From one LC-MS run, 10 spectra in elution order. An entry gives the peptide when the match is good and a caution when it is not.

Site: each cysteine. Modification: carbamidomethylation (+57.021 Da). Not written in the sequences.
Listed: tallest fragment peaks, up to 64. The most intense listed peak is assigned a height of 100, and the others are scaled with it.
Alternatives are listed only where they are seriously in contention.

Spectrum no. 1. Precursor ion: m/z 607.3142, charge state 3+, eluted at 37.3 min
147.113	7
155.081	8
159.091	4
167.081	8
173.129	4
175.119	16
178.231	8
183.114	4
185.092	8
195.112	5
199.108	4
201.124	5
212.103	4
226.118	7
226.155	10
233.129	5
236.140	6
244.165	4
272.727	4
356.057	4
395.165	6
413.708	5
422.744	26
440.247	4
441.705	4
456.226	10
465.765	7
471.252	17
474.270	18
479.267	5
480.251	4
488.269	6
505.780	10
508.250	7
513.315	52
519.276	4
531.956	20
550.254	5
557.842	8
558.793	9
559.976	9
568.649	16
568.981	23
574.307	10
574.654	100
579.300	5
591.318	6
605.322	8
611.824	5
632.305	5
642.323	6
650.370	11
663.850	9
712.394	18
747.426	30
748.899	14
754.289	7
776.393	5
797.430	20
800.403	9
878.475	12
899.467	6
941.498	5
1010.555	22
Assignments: y(1) (175.12) | y(4) (513.32) | y(5) (650.37) | y(6) (747.43) | y(7) 2+ (422.74) | b(2) (226.16) | b(7) (712.39) | y(9)-H3PO4 (1010.56) | y(9)-H3PO4 2+ (505.78) | y(12)-H3PO4 2+ (663.85) | y(14)-H3PO4 2+ (748.90) | y(15)-H3PO4 2+ (797.43) | b(9)-H3PO4 (878.48) | b(10)-H3PO4 2+ (488.27) | b(12)-H3PO4 2+ (605.32) | prec-H3PO4 3+ (574.65) | internal PG (155.08) | internal LS-CO (173.13) | internal LS-H2O (183.11) | internal PP (195.11) | internal TP (199.11) | internal LS (201.12) | internal PQ (226.12)
What it could be:
1. KPGLSQTPS[Phospho]PPHPQLR [99%]
Formula: C77H127N24O25P; Theoretical neutral mass: 1818.9142 Da; Precursor neutral mass: 1818.921 Da

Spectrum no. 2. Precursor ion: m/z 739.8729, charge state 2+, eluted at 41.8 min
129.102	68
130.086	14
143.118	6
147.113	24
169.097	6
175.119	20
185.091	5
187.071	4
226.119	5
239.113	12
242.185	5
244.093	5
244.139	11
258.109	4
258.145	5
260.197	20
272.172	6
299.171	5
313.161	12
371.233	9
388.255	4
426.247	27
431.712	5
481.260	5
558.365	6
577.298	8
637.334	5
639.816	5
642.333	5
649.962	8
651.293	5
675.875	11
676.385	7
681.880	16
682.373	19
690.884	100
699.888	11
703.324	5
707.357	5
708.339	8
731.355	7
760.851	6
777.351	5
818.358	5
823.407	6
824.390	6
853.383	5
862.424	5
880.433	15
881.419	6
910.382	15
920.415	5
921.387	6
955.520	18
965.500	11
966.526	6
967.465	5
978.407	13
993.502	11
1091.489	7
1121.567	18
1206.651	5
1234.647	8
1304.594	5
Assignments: y(1) (147.11) | y(2) (260.20) | y(3) (388.26) | y(5) (558.37) | y(9) (955.52) | b(2) (244.14) | b(8) (921.39) | b(9) (978.41) | b(10) (1091.49) | y(1)-H2O (129.10) | y(1)-NH3 (130.09) | y(2)-H2O (242.19) | y(3)-NH3 (371.23) | b(3)-H3PO4 (313.16) | b(4)-H3PO4 (426.25) | b(6)-H3PO4 (637.33) | b(8)-H3PO4 (823.41) | b(9)-H3PO4 (880.43) | b(10)-H3PO4 (993.50) | b(11)-H3PO4 (1121.57) | b(12)-H3PO4 (1234.65) | prec-H3PO4 2+ (690.88) | prec-NH3 2+ (731.36) | internal GE (187.07) | internal GEG (244.09) | internal GLQ (299.17)
What it could be:
1. RSS[Phospho]LPNGEGLQLK [90%]
2. RS[Phospho]SLPNGEGLQLK [5%]
Positional isomers that this scan does not fully resolve.
Formula: C59H104N19O23P; Theoretical neutral mass: 1477.7290 Da; Precursor neutral mass: 1477.731 Da

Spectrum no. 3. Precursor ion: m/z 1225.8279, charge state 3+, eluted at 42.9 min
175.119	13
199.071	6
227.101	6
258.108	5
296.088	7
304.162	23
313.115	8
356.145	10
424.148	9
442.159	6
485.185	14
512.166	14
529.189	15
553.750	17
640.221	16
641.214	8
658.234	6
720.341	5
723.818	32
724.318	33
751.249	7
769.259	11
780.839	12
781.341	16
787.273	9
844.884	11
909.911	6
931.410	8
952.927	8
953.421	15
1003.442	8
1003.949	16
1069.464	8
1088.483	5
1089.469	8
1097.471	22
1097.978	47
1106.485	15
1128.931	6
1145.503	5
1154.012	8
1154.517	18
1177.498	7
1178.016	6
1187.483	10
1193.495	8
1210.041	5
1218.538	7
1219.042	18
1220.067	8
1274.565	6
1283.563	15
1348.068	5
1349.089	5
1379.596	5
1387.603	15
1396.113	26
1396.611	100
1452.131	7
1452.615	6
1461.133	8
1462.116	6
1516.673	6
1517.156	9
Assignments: y(1) (175.12) | y(2) (304.16) | y(5) (720.34) | y(8) (1106.49) | y(8) 2+ (553.75) | y(11) 2+ (723.82) | y(12) 2+ (780.84) | y(13) 2+ (844.88) | y(15) 2+ (952.93) | y(16) 2+ (1003.44) | y(18) 2+ (1097.47) | y(19) 2+ (1154.01) | y(20) 2+ (1218.54) | y(23) 2+ (1396.11) | y(8)-H2O (1088.48) | y(8)-NH3 (1089.47) | y(19)-NH3 2+ (1145.50) | y(20)-NH3 2+ (1210.04) | y(21)-NH3 2+ (1274.57) | y(23)-NH3 2+ (1387.60) | y(24)-NH3 2+ (1452.13) | b(2)-H3PO4 (199.07) | b(6)-H3PO4 (658.23) | b(7)-H3PO4 (787.27) | internal EPE (356.15) | internal EPEE (485.19) | y(11) 2+ 13C (724.32) | y(12) 2+ 13C (781.34) | y(15) 2+ 13C (953.42) | y(16) 2+ 13C (1003.95) | y(18) 2+ 13C (1097.98) | y(19) 2+ 13C (1154.52) | y(20) 2+ 13C (1219.04)
What it could be:
1. ES[Phospho]ESDQEPEEEIGMTSEKNPQDEQERMEER [55%]
2. ESES[Phospho]DQEPEEEIGMTSEKNPQDEQERMEER [45%]
Positional isomers that this scan does not fully resolve.
Precursor neutral mass: 3674.462 Da

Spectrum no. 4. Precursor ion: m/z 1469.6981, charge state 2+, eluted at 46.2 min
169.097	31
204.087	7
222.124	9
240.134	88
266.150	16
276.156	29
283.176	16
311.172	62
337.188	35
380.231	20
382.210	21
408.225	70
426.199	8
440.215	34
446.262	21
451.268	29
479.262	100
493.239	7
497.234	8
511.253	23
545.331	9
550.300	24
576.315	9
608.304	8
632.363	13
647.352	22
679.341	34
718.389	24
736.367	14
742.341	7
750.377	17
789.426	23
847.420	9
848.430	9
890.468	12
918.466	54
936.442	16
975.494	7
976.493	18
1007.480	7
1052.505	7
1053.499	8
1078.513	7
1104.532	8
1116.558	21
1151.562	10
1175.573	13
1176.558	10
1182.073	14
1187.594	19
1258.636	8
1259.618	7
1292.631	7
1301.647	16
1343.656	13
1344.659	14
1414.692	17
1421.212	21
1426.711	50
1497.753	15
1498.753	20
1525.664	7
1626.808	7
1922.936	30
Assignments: y(2) (276.16) | y(4) (446.26) | y(5) (545.33) | y(6) (632.36) | y(9) (976.49) | b(2) (169.10) | b(3) (240.13) | b(4) (337.19) | b(5) (408.23) | b(6) (479.26) | b(7) (576.32) | b(8) (647.35) | b(9) (718.39) | b(10) (789.43) | b(11) (918.47) | b(15) (1343.66) | b(16) (1414.69) | y(11)-H3PO4 (1116.56) | y(12)-H3PO4 (1187.59) | y(13)-H3PO4 (1258.64) | y(15)-H3PO4 (1426.71) | y(16)-H3PO4 (1497.75) | y(17)-H3PO4 (1626.81) | y(20)-H3PO4 (1922.94) | b(3)-H2O (222.12) | a(5) (380.23) | a(6) (451.27) | a(11) (890.47) | internal PAP (266.15) | internal APAA (311.17) | internal PAAAA (382.21) | internal AEPQ (426.20) | internal PAAAE (440.22) | internal PQAEA (497.23) | b(15) 13C (1344.66) | y(16)-H3PO4 13C (1498.75)
What it could be:
1. APAPAAPAAAEPQAEAPAAAAS[Phospho]SEQSVAVKE [90%]
2. APAPAAPAAAEPQAEAPAAAASS[Phospho]EQSVAVKE [5%]
Positional isomers that this scan does not fully resolve.
Formula: C122H197N34O48P; Theoretical neutral mass: 2937.3757 Da; Precursor neutral mass: 2937.382 Da

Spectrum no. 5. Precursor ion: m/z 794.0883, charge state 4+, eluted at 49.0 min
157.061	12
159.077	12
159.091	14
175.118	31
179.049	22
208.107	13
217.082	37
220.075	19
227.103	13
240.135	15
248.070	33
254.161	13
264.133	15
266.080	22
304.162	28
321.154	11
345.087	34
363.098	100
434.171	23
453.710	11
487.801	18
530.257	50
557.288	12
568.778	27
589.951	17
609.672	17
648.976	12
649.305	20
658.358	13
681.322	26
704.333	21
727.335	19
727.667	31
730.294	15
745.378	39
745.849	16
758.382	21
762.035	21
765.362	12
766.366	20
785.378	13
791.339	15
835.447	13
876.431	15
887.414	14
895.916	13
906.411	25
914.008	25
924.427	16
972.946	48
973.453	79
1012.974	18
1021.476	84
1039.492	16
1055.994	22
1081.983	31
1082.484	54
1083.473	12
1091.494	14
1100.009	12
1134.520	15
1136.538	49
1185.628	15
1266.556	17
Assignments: y(1) (175.12) | y(2) (304.16) | y(4) (530.26) | y(5) (658.36) | y(6) (745.38) | y(7) (876.43) | y(8) (1039.49) | y(9) (1136.54) | y(9) 2+ (568.78) | y(14) 2+ (895.92) | y(15) 2+ (924.43) | y(16) 2+ (972.95) | y(16) 3+ (648.98) | y(17) 2+ (1021.48) | y(17) 3+ (681.32) | b(2) (248.07) | b(3) (363.10) | b(7) (791.34) | y(14)-NH3 2+ (887.41) | y(17)-NH3 2+ (1012.97) | y(18)-H3PO4 2+ (1055.99) | b(3)-H2O (345.09) | a(2) (220.08) | internal SE (217.08) | internal EP (227.10) | y(16) 3+ 13C (649.31) | y(16) 2+ 13C (973.45)
What it could be:
1. CSDVSELSSS[Phospho]PPGPYHQEPYMSKPEER [75%]
2. CSDVSELS[Phospho]SSPPGPYHQEPYMSKPEER [10%]
3. CSDVS[Phospho]ELSSSPPGPYHQEPYMSKPEER [5%]
4. CSDVSELSS[Phospho]SPPGPYHQEPYMSKPEER [5%]
Positional isomers that this scan does not fully resolve.
Precursor neutral mass: 3172.324 Da

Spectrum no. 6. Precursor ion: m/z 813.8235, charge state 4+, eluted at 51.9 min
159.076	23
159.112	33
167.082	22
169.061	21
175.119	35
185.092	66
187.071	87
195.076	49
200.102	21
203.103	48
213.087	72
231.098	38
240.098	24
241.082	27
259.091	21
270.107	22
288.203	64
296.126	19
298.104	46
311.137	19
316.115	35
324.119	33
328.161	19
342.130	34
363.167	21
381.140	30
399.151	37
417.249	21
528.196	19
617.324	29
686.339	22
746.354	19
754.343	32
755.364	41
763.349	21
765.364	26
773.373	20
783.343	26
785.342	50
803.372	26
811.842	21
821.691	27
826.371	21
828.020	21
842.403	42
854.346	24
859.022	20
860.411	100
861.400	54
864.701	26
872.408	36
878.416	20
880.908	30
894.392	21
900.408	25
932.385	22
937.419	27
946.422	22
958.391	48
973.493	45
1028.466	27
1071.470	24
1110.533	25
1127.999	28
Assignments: y(1) (175.12) | y(2) (288.20) | y(3) (417.25) | y(5) (617.32) | y(8) (958.39) | y(9) (1071.47) | b(2) (231.10) | y(6)-H3PO4 (686.34) | y(7)-H3PO4 (773.37) | y(8)-H3PO4 (860.41) | y(9)-H3PO4 (973.49) | y(14)-H3PO4 2+ (811.84) | b(2)-H2O (213.09) | b(3)-H2O (342.13) | b(4)-H2O (399.15) | b(5)-H2O (528.20) | a(2) (203.10) | internal EGE-H2O (298.10) | internal EGE (316.12) | internal QAQ (328.16) | internal AQY (363.17)
What it could be:
1. ETEGEEQAQYMHVGS[Phospho]CQHLSSS[Phospho]AEELR [70%]
2. ETEGEEQAQYMHVGS[Phospho]CQHLSS[Phospho]SAEELR [15%]
Positional isomers that this scan does not fully resolve.
Precursor neutral mass: 3251.265 Da

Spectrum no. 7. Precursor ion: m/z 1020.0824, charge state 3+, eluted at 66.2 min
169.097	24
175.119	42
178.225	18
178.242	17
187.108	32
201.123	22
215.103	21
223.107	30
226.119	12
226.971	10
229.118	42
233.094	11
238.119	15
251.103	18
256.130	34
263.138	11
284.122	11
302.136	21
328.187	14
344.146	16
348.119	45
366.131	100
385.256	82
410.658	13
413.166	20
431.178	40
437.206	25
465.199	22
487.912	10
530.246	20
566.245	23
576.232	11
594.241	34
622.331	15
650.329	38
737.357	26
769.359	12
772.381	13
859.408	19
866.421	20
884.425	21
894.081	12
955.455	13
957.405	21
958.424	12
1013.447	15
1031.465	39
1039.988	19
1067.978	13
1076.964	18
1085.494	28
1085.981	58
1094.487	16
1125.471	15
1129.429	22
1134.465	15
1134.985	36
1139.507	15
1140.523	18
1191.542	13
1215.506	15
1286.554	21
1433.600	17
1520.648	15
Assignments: y(1) (175.12) | y(3) (385.26) | y(10) (1129.43) | b(2) (251.10) | b(3) (366.13) | b(4) (465.20) | b(5) (594.24) | y(7)-H3PO4 (772.38) | y(8)-H3PO4 (859.41) | y(10)-H3PO4 (1031.47) | y(22)-H3PO4 2+ (1134.47) | b(2)-H2O (233.09) | b(3)-H2O (348.12) | b(5)-H2O (576.23) | a(2) (223.11) | a(4) (437.21) | a(5) (566.25) | internal PAS-H2O (238.12) | internal PAS (256.13) | internal SDV-H2O (284.12) | internal SDV (302.14) | internal VEV (328.19) | internal DVE (344.15) | internal SDVE (431.18)
What it could be:
1. YSDVEVPASVTGHSFAS[Phospho]DGDSGTCS[Phospho]PLR [55%]
2. YSDVEVPASVTGHS[Phospho]FASDGDSGTCS[Phospho]PLR [10%]
3. YSDVEVPASVTGHSFAS[Phospho]DGDSGT[Phospho]CSPLR [10%]
4. YSDVEVPAS[Phospho]VTGHSFASDGDSGTCS[Phospho]PLR [5%]
Positional isomers that this scan does not fully resolve.
Precursor neutral mass: 3057.225 Da

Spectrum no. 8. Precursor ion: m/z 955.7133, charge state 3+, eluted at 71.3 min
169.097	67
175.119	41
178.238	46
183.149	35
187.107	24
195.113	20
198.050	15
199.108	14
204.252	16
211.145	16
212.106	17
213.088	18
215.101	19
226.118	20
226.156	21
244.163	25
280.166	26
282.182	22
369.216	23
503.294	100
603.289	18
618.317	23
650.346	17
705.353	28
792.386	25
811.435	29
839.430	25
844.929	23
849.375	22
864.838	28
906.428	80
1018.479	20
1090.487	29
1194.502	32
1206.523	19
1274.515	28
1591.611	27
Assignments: y(1) (175.12) | y(5) (503.29) | y(6) (618.32) | y(7) (705.35) | y(8) (792.39) | y(10) (906.43) | b(2) (169.10) | b(3) (282.18) | b(4) (369.22) | y(12)-H3PO4 (1090.49) | internal PL-CO (183.15) | internal PL (211.15)
What it could be:
1. APLSFTNPLHS[Phospho]DDSDS[Phospho]DGGSSDGAVTR [25%]
2. APLSFT[Phospho]NPLHSDDSDS[Phospho]DGGSSDGAVTR [20%]
3. APLSFTNPLHSDDS[Phospho]DS[Phospho]DGGSSDGAVTR [20%]
4. APLSFTNPLHS[Phospho]DDS[Phospho]DSDGGSSDGAVTR [5%]
Positional isomers that this scan does not fully resolve.
Precursor neutral mass: 2864.118 Da

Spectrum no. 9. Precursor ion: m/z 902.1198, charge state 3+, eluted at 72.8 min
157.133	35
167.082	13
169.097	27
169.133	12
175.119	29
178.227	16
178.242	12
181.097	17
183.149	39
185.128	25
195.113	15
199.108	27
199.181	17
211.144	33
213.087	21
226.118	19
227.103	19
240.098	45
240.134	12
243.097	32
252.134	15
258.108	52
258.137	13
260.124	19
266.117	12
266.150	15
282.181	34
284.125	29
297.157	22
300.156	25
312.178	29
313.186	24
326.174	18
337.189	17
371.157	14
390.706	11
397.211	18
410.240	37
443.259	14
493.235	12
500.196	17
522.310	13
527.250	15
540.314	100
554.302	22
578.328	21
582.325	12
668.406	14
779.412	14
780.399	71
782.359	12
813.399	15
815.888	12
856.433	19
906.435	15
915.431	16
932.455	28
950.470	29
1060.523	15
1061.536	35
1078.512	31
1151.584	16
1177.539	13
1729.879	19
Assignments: y(1) (175.12) | y(2) (312.18) | y(4) (554.30) | y(6) (780.40) | y(6) 2+ (390.71) | b(2) (185.13) | b(3) (300.16) | b(4) (397.21) | y(8)-H3PO4 (950.47) | y(16)-H3PO4 (1729.88) | a(2) (157.13) | internal PAP (266.15) | internal APL (282.18) | internal DPA (284.13) | internal AQP (297.16) | internal LAQ (313.19) | internal LDP (326.17) | internal PLAQ (410.24) | internal PAPLAQ (578.33) | internal PLGSVQ (582.33)
What it could be:
1. ALDPAPLAQPTPLGSVQTS[Phospho]PELEHR [80%]
2. ALDPAPLAQPTPLGSVQT[Phospho]SPELEHR [10%]
Positional isomers that this scan does not fully resolve.
Precursor neutral mass: 2703.338 Da

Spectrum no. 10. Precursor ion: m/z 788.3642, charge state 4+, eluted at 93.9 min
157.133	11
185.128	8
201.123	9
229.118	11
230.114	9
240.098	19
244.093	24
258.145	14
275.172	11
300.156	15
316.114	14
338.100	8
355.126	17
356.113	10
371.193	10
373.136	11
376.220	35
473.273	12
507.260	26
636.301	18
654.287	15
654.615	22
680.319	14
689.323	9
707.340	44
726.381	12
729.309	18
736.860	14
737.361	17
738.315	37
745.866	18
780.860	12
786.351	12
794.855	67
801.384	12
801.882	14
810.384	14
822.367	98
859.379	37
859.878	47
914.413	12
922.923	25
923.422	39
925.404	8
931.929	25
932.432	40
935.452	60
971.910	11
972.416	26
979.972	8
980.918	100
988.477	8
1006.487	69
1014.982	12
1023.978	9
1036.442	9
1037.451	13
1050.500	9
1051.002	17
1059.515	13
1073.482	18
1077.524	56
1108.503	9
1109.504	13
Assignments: y(2) (275.17) | y(3) (376.22) | y(4) (507.26) | y(5) (636.30) | y(6) (707.34) | y(7) (822.37) | y(8) (935.45) | y(9) (1006.49) | y(10) (1077.52) | b(4) (473.27) | b(9) (1036.44) | b(14) 2+ (738.32) | b(15) 2+ (794.86) | b(16) 2+ (859.38) | b(18) 2+ (980.92) | b(18) 3+ (654.29) | b(19) 2+ (1037.45) | b(21) 2+ (1108.50) | y(2)-NH3 (258.15) | y(6)-H2O (689.32) | y(9)-H2O (988.48) | y(10)-H2O (1059.52) | b(7)-H3PO4 (726.38) | b(14)-H2O 2+ (729.31) | b(15)-H3PO4 2+ (745.87) | b(15)-NH3 2+ (786.35) | b(16)-H3PO4 2+ (810.38) | b(18)-H3PO4 2+ (931.93) | b(18)-H2O 2+ (971.91) | b(18)-NH3 2+ (972.42) | internal AI-CO (157.13) | internal AI (185.13) | internal DL-CO (201.12) | internal DL (229.12) | internal TQ (230.11) | internal QD (244.09) | internal DLA (300.16) | internal DAE (316.11) | internal EQD-H2O (355.13) | internal IEQ (371.19) | internal EQD (373.14) | b(16) 2+ 13C (859.88) | b(18)-H3PO4 2+ 13C (932.43)
What it could be:
1. KKSEPSS[Phospho]PDHGSSAIEQDLAALDAEMTQK [65%]
2. KKSEPS[Phospho]SPDHGSSAIEQDLAALDAEMTQK [20%]
3. KKSEPSSPDHGS[Phospho]SAIEQDLAALDAEMTQK [5%]
Positional isomers that this scan does not fully resolve.
Precursor neutral mass: 3149.428 Da

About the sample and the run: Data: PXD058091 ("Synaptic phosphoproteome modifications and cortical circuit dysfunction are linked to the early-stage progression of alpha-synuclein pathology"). The sample originates from Mus musculus. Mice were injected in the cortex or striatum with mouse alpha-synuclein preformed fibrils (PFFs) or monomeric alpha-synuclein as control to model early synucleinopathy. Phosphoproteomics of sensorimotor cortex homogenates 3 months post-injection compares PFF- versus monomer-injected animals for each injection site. Conditions of this sample: strain: C57; material: sensorimotor cortex homogenate; treatment: monomeric alpha-synuclein (control); time: 3 months post-injection; extract: phosphopeptide enrichment (PolyMAC). Peptides were generated by digestion with trypsin. Acquired on Orbitrap Fusion Lumos with HCD.